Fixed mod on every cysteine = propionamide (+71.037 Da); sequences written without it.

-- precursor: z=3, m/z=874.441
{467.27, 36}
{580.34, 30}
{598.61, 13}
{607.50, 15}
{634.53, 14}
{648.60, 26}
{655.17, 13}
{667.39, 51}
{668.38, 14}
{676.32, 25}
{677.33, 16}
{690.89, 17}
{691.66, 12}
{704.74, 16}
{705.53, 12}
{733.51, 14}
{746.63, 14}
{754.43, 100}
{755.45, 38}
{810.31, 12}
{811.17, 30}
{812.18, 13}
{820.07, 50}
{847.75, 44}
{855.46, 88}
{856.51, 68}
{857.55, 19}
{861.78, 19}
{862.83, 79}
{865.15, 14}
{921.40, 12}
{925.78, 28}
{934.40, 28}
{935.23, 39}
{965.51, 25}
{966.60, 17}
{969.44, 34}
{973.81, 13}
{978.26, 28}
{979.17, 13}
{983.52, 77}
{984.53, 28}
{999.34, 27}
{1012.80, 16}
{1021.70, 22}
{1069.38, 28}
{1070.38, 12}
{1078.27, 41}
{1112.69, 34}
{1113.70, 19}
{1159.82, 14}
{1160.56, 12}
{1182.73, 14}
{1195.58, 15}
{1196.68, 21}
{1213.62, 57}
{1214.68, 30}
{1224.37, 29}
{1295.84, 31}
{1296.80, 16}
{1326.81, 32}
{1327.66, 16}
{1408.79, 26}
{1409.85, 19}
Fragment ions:
m/z 467.27: y3 +YER
m/z 580.34: y4 +L
m/z 667.39: y5 +S
m/z 754.43: y6 +S
m/z 855.46: y7 +T
m/z 983.52: y8 +Q
m/z 1112.69: y9 +E
m/z 1213.62: y10 +T
m/z 607.50: y10 2+
m/z 1326.81: y11 +I
m/z 973.81: y17 2+
m/z 676.32: b6
m/z 733.51: b7 +G
m/z 1182.73: b11
m/z 1295.84: b12 +I
m/z 648.60: b12 2+
m/z 1408.79: b13 +I
m/z 820.07: b15 2+ +TE
m/z 934.40: b17 2+ +QT
m/z 978.26: b18 2+ +S
m/z 1021.70: b19 2+ +S
m/z 1078.27: b20 2+ +L
m/z 1159.82: b21 2+ +Y
m/z 1224.37: b22 2+ +E
m/z 965.51: y8-H2O
m/z 1195.58: y10-H2O
m/z 746.63: b14-H2O 2+
m/z 811.17: b15-H2O 2+
m/z 668.38: y5 13C
m/z 966.60: y8-H2O 13C
m/z 984.53: y8 13C
m/z 1113.70: y9 13C
m/z 1214.68: y10 13C
m/z 1296.80: b12 13C
m/z 1327.66: y11 13C
m/z 1409.85: b13 13C
Sequence: YKVTAIGGDNYIITEQTSSLYER [99%]
Modifications: none
Monoisotopic mass: 2620.3021 Da
Matched intensity: 63%
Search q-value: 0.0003
Measured neutral mass: 2620.301 Da

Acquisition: Sample details: run type: fraction series; organism: Methanosaeta and Candidatus Velamenicoccus archaeovorus (enrichment culture); material: cells; medium: methanogenic medium with limonene as carbon source; fraction: gel slice 10. Protease used: trypsin. Instrument: LTQ Orbitrap Velos, CID. Fragment tolerance: 0.5 m/z.